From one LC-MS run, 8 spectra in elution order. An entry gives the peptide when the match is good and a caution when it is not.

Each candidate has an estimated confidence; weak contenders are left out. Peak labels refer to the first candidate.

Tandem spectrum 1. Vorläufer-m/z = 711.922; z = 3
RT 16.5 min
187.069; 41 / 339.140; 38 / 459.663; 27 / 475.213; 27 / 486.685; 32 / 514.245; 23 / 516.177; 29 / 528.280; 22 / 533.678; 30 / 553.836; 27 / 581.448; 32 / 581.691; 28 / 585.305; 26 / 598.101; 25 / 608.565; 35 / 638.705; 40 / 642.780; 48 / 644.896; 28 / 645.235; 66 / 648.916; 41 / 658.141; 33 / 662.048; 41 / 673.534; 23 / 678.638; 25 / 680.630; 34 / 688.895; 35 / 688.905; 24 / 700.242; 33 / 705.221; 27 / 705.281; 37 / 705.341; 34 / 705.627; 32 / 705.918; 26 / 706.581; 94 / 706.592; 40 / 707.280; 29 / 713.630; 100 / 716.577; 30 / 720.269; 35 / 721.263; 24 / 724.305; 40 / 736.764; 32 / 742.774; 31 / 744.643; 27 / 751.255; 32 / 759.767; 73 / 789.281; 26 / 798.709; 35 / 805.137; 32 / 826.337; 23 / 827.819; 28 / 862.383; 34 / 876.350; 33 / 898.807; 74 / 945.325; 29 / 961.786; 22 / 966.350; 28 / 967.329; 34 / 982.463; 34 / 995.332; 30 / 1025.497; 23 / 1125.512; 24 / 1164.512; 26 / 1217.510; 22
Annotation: 789.281 = y4; 459.663 = y5 2+; 581.691 = y7 2+; 644.896 = y13 3+; 339.140 = b3; 486.685 = b8 2+; 705.918 = prec-H2O 3+
Likeliest peptide: SNHYDPEEDEEY[Phospho]Y[Phospho]RK
Estimated confidence: 90%
Modified residues: phosphorylation on Y12 and phosphorylation on Y13
Share of listed intensity explained: 9%
Protein: Tight junction protein 1 (TJP1, Q07157)

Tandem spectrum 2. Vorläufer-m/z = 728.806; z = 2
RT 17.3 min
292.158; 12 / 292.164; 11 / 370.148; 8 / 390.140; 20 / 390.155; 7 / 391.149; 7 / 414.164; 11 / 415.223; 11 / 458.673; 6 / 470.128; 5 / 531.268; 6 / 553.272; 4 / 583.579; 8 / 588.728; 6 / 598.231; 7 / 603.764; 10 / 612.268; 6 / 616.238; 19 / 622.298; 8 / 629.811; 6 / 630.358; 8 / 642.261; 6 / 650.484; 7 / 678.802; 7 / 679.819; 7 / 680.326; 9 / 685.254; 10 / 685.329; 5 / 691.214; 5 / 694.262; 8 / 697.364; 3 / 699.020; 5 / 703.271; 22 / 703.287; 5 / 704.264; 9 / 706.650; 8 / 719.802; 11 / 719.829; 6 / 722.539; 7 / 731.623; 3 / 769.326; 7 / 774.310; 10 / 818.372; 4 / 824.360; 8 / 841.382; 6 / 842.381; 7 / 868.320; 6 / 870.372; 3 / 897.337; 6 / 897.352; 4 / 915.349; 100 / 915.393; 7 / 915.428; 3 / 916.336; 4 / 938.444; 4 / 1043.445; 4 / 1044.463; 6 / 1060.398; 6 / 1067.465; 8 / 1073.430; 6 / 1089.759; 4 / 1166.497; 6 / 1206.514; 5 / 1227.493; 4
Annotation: 390.140 = y2; 616.238 = y4; 703.271 = y5; 915.349 = y7; 1043.445 = y8; 1206.514 = y9; 603.764 = y9 2+; 414.164 = b3; 841.382 = b7; 938.444 = b8; 1067.465 = b9; 598.231 = y4-H2O; 685.254 = y5-H2O; 897.337 = y7-H2O; 622.298 = b5-NH3; 824.360 = b7-NH3; 679.819 = prec-H3PO4 2+; 719.802 = prec-H2O 2+; 292.164 = YK internal; 680.326 = prec-H3PO4 2+ M+1
Likeliest peptide: SYYKPDSPEY[Phospho]K
Estimated confidence: 99%
Modified residues: phosphorylation on Y10
Share of listed intensity explained: 51%
Protein: Protein polybromo-1 (PBRM1, Q86U86)

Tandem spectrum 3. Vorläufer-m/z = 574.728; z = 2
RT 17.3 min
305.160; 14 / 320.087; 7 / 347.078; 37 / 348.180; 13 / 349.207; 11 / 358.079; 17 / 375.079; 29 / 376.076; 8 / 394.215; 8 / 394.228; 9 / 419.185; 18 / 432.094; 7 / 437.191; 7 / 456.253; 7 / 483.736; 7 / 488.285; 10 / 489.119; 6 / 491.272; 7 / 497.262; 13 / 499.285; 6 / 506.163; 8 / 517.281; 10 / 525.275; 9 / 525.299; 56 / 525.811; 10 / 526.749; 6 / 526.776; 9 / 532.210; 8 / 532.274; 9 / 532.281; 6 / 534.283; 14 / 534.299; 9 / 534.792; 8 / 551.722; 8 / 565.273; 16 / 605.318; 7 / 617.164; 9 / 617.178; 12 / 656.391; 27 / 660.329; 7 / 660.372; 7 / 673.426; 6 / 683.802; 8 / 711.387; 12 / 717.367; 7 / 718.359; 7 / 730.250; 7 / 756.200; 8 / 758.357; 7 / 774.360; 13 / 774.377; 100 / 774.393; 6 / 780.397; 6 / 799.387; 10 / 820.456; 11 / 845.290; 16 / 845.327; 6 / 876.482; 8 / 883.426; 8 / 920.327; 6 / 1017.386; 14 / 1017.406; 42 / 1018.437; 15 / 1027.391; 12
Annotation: 419.185 = y3; 532.274 = y4; 660.329 = y5; 774.377 = y7; 1017.406 = y8; 375.079 = b2; 432.094 = b3; 489.119 = b4; 617.178 = b5; 730.250 = b6; 845.290 = b7; 347.078 = a2; 358.079 = Y[Phospho]GG internal
Likeliest peptide: MY[Phospho]GGQIDER
Estimated confidence: 99%
Modified residues: phosphorylation on Y2
Share of listed intensity explained: 37%
Protein: Serine/threonine-protein kinase SIK3 (SIK3, Q9Y2K2)

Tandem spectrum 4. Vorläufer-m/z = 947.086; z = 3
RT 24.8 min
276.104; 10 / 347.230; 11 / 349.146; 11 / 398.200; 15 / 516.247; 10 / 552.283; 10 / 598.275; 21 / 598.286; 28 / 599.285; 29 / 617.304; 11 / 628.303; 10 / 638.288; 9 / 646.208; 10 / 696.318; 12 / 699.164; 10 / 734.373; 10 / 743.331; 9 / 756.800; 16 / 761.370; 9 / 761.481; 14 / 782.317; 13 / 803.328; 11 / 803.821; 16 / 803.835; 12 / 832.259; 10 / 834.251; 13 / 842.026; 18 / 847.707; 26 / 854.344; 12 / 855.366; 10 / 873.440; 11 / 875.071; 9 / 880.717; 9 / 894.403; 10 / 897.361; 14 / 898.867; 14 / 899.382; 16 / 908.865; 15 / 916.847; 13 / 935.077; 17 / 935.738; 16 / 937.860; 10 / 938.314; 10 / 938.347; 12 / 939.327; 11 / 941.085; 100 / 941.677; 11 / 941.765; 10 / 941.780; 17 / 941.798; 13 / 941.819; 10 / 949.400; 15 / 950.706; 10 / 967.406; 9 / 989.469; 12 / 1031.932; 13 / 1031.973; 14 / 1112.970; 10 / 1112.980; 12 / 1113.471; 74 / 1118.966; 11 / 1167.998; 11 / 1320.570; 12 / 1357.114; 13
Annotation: 347.230 = y3; 873.440 = y8; 803.328 = y14 2+; 967.406 = y17 2+; 1112.970 = y19 2+; 1320.570 = y23 2+; 880.717 = y23 3+; 516.247 = b5; 908.865 = y16-H2O 2+; 598.286 = b6-NH3; 941.085 = prec-H2O 3+; 803.835 = y14 2+ M+1
Likeliest peptide: QATTNVYQVQTGSEY[Phospho]TDTSNHSSLK
Estimated confidence: 80%
Close rivals: anything else [20%]

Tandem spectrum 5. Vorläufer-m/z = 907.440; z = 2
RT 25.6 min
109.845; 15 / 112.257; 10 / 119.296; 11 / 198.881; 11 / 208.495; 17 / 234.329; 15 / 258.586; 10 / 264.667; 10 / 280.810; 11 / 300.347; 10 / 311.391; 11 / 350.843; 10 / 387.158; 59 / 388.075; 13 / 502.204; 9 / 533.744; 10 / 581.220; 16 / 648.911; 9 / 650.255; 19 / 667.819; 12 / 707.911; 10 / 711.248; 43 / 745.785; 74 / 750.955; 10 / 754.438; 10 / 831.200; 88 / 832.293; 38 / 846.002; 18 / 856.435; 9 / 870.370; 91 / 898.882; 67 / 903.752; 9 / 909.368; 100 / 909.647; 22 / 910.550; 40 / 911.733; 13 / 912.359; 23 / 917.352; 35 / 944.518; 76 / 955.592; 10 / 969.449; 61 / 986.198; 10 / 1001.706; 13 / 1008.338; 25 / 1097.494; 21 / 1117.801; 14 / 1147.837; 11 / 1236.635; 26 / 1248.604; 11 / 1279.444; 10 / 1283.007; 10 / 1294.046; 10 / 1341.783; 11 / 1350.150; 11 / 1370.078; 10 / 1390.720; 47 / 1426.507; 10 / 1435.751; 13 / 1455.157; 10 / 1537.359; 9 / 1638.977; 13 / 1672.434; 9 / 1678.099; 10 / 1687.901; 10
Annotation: 944.518 = y8; 870.370 = b6; 969.449 = b7; 1097.494 = b8
Likeliest peptide: KY[Phospho]QEQLVQEQELAK
Estimated confidence: 60%
Close rivals: anything else [40%]

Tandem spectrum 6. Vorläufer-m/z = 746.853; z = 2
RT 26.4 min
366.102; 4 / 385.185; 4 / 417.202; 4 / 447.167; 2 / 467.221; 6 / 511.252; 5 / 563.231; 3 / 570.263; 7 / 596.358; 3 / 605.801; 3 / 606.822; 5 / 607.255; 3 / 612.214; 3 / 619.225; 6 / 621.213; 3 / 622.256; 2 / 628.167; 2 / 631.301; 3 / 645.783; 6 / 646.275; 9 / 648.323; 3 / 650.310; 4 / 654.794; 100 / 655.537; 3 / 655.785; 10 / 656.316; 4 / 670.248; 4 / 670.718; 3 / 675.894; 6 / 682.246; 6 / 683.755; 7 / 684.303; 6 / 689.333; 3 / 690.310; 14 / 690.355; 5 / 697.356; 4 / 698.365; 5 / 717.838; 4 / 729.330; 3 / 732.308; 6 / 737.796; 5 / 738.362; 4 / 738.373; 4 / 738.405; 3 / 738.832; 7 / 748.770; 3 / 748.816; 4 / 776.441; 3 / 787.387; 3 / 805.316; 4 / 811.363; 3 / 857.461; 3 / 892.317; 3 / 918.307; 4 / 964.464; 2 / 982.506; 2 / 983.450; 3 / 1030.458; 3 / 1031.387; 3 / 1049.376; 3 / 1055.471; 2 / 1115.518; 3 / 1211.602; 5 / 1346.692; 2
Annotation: 619.225 = y4; 732.308 = y5; 654.794 = y10 2+; 690.310 = y11 2+; 511.252 = b5; 605.801 = y10-H3PO4 2+; 645.783 = y10-H2O 2+; 646.275 = y10-NH3 2+; 857.461 = b8-NH3; 690.355 = PNDHLL internal
Likeliest peptide: LAPNDHLLYS[Phospho]NR
Estimated confidence: 50%
Close rivals: LAPNDHLLY[Phospho]SNR [50%]
The site of the modification is ambiguous.
Protein: LON peptidase N-terminal domain and RING finger protein 3 (LONRF3, Q496Y0)

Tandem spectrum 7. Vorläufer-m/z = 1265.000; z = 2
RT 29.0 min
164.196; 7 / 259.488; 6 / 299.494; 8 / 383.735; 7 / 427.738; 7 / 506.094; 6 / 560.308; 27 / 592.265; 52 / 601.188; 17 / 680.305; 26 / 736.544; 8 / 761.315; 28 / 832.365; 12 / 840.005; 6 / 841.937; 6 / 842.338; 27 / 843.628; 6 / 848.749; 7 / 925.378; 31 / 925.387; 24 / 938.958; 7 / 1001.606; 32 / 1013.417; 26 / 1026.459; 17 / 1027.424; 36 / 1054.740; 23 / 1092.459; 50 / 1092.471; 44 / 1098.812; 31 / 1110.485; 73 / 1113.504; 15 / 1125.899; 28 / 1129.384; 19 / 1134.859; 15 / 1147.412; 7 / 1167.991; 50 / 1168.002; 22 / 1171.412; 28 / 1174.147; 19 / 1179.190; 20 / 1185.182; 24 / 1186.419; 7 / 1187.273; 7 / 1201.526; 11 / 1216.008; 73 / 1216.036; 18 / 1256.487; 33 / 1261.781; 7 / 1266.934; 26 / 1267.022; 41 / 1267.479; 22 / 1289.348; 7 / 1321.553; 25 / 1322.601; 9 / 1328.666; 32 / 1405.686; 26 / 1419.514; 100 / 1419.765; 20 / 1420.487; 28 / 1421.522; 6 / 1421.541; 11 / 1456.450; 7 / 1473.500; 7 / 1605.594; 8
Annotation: 842.338 = y7; 1419.514 = y12; 1605.594 = y14; 592.265 = b5; 1110.485 = b10; 1321.553 = y12-H3PO4; 1092.471 = b10-H2O; 1216.008 = prec-H3PO4 2+; 1256.487 = prec-NH3 2+
Likeliest peptide: YLAEDSNMSVPS[Phospho]EPSSPQSS[Phospho]TR
Estimated confidence: 10%
Close rivals: YLAEDSNMSVPSEPS[Phospho]SPQSS[Phospho]TR [10%]; YLAEDSNMSVPS[Phospho]EPSSPQS[Phospho]STR [5%]; YLAEDSNMSVPSEPS[Phospho]SPQS[Phospho]STR [5%]; anything else [70%]
The site of the modification is ambiguous.

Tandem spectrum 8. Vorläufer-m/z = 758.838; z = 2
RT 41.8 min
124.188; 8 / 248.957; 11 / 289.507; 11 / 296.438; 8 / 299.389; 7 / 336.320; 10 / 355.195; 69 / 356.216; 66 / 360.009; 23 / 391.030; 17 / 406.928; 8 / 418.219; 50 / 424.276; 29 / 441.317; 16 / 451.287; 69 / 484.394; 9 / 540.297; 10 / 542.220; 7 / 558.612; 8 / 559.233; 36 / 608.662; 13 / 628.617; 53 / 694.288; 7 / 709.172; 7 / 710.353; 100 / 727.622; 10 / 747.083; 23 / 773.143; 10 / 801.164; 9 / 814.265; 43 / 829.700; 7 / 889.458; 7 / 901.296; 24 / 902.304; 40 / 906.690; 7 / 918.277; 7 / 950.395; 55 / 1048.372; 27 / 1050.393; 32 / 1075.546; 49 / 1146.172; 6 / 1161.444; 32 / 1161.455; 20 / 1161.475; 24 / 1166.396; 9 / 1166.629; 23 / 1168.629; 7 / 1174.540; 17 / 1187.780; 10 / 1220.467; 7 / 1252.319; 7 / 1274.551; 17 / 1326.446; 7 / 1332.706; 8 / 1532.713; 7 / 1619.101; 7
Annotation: 814.265 = y6; 901.296 = y7; 1048.372 = y8; 1161.455 = y9; 1274.551 = y10; 356.216 = b3; 950.395 = y8-H3PO4; 451.287 = b4-H2O
Likeliest peptide: ELILFSNS[Phospho]DNER
Estimated confidence: 75%
Close rivals: ELILFS[Phospho]NSDNER [15%]
The site of the modification is ambiguous.

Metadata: Biological source: Homo sapiens. The sample: strain: HEK293T; material: cell lysate; extract: TiO2 phosphopeptide enrichment. The proteins had been digested by trypsin.